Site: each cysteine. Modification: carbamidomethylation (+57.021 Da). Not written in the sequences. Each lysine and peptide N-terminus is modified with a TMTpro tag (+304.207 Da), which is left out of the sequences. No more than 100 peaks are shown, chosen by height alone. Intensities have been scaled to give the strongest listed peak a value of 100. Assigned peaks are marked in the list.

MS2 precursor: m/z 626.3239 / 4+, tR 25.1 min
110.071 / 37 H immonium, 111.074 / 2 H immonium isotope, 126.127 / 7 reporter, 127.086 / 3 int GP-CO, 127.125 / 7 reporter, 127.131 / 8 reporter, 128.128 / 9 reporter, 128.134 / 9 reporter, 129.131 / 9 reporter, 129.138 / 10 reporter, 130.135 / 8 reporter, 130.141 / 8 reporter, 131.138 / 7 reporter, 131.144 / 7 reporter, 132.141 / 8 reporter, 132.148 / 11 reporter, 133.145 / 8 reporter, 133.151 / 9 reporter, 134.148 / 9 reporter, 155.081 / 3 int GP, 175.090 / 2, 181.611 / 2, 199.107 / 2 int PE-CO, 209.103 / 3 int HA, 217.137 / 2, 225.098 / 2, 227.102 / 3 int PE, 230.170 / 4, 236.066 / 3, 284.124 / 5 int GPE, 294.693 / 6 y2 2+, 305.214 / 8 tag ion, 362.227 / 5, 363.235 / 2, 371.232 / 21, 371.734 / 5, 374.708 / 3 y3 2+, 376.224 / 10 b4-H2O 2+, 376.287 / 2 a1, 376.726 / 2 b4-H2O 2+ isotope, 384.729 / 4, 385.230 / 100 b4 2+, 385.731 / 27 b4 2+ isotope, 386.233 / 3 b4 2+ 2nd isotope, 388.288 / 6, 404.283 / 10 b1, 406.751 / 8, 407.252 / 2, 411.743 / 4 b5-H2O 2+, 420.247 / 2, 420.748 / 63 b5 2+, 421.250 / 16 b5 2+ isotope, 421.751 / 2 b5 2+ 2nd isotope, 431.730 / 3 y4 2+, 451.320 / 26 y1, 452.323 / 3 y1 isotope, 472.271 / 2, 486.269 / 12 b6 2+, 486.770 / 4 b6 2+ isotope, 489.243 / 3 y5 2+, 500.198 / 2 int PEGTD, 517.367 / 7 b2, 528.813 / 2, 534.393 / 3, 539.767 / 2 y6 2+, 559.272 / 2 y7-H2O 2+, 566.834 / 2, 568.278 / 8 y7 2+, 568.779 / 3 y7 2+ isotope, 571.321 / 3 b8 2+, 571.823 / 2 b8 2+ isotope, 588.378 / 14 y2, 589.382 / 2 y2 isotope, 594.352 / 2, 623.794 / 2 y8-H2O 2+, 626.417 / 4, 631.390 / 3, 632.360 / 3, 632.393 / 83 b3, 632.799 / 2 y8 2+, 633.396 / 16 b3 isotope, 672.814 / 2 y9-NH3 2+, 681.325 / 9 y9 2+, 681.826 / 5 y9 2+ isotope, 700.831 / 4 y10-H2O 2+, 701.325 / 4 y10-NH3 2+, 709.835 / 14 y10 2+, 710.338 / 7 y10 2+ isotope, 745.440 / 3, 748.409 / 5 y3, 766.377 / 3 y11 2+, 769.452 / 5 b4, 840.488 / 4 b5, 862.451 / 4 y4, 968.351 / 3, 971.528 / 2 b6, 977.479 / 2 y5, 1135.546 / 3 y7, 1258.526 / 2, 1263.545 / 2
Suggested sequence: VLDHAMIGPEGTDNCHK
Confidence: 0.99
Runners-up: none close
Modifications: only the fixed ones | Error: +0.5 ppm | Backbone bonds with an ion: 16 of 16 | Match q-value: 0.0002 | Protein match: Beta-catenin-like protein 1 (CTNNBL1, Q8WYA6) | Location: 356-372 | Organism: Homo sapiens | Neutral mass: 2501.266 Da

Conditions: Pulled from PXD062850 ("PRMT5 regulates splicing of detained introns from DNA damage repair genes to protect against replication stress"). The sample was sourced from Homo sapiens. The protein sample was treated with trypsin for digestion. Fragment spectra were generated by HCD and measured on Orbitrap Eclipse.